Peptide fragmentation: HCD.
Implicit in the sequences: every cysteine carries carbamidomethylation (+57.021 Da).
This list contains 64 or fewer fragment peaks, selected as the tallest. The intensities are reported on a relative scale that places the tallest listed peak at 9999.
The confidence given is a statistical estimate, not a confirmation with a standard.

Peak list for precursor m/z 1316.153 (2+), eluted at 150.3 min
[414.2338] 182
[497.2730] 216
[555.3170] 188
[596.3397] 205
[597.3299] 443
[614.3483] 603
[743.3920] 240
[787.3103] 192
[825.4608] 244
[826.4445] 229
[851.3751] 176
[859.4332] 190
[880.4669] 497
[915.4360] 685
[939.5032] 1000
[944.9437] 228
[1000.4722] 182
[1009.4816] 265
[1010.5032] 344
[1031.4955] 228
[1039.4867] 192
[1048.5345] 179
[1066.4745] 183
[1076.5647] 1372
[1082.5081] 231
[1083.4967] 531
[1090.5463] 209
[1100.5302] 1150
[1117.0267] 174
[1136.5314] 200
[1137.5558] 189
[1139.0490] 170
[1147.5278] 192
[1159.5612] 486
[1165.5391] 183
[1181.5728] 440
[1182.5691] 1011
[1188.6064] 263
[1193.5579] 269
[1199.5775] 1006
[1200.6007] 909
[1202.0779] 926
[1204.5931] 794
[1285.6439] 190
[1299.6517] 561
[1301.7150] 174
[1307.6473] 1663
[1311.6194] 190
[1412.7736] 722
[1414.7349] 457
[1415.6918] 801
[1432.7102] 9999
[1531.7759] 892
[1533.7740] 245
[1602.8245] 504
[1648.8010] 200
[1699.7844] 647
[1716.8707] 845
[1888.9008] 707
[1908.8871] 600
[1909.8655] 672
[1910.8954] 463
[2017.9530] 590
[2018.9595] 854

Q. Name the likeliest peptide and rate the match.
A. SLLSNVEGDNAVPMQHNNRPTQPL - 0.99

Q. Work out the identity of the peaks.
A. 414.2338 [int LSNV]; 497.2730 [b5-H2O+]; 555.3170 [y5+]; 596.3397 [b6-H2O+]; 597.3299 [b6-NH3+]; 614.3483 [b6+]; 743.3920 [b7+]; 825.4608 [y7+]; 915.4360 [b9+]; 939.5032 [y8+]; 944.9437 [y17++]; 1000.4722 [y18-H2O++]; 1009.4816 [y18++]; 1076.5647 [y9+]; 1082.5081 [b11-H2O+]; 1083.4967 [b11-NH3+]; 1100.5302 [b11+]; 1159.5612 [y21++]; 1181.5728 [b12-H2O+]; 1182.5691 [b12-NH3+]; 1193.5579 [b22-NH3++]; 1199.5775 [b12+]; 1202.0779 [b22++]; 1307.6473 [precursor-NH3++]; 1415.6918 [y12-NH3+]; 1432.7102 [y12+]; 1531.7759 [y13+]; 1602.8245 [y14+]; 1716.8707 [y15+]; 1888.9008 [y17+]; 2017.9530 [y18+]; 2018.9595 [y18+ isotope]

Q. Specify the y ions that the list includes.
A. y5, y7, y8, y9, y12, y13, y14, y15, y17, y18 and y21.

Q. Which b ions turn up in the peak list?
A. b6, b7, b9, b11, b12 and b22.

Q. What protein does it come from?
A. Carbonic anhydrase 1 (CA1, P00915), residues 229 to 252.

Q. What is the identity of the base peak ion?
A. The peak at m/z 1432.7102 is assigned to y12+, which represents the last 12 residues (PMQHNNRPTQPL), charge 1+.